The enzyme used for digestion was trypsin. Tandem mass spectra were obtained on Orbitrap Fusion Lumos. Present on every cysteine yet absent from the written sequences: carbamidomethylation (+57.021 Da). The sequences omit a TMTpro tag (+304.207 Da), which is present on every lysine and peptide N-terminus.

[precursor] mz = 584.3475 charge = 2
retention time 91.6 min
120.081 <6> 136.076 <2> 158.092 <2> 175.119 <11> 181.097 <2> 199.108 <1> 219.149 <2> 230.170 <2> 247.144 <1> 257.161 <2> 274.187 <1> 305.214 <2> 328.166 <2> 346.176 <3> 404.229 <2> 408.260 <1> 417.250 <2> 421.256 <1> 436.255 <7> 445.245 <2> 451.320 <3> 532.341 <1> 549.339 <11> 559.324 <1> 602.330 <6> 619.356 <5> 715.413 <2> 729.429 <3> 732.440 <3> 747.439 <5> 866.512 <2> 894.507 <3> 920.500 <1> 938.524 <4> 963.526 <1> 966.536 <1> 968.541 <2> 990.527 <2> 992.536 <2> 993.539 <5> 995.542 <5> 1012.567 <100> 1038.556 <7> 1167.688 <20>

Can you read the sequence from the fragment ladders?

The precursor m/z of 584.3475 at charge 2+ translates to a neutral mass of 1166.680 Da.

y series | from C-terminus | start H2O + H+ (19.018):
y1 175.119: +156.101 = R
y2 274.187: +99.068 = V
y3 421.256: +147.069 = F
y5 619.356: +198.100 = possibly P + T (order not shown)
y6 732.440: +113.084 = L/I
Taking the last y ion from MH+ leaves 435.25 = M with the terminal +304.21

Here is the b series, read from the N-terminus and starting from a proton (1.007):
b1 436.255: +435.248 = M with the terminal +304.21
b2 549.339: +113.084 = L/I
b4 747.439: +198.100 = possibly P + T (order not shown)
b5 894.507: +147.068 = F
What remains between the final b ion and the whole peptide (MH+, less water)? 255.17 = possibly R + V (order not shown)

Partial sequence: ML{198.100}FVR. L stands for leucine or isoleucine, which have the same mass.

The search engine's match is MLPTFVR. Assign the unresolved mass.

198.100 = PT (calculated 198.100)
The peptide's calculated mass is 1166.681 Da.

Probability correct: 99%
Annotation:
  120.081 imm(F)
  158.092 y1-NH3+
  175.119 y1+
  257.161 y2-NH3+
  274.187 y2+
  305.214 whole tag
  328.166 internal PTF-H2O
  346.176 internal PTF
  404.229 y3-NH3+
  408.260 a1+
  421.256 y3+
  436.255 b1+
  445.245 internal PTFV
  549.339 b2+
  602.330 y5-NH3+
  619.356 y5+
  715.413 y6-NH3+
  729.429 b4-H2O+
  732.440 y6+
  747.439 b4+
  866.512 a5+
  894.507 b5+
  1167.688 parent+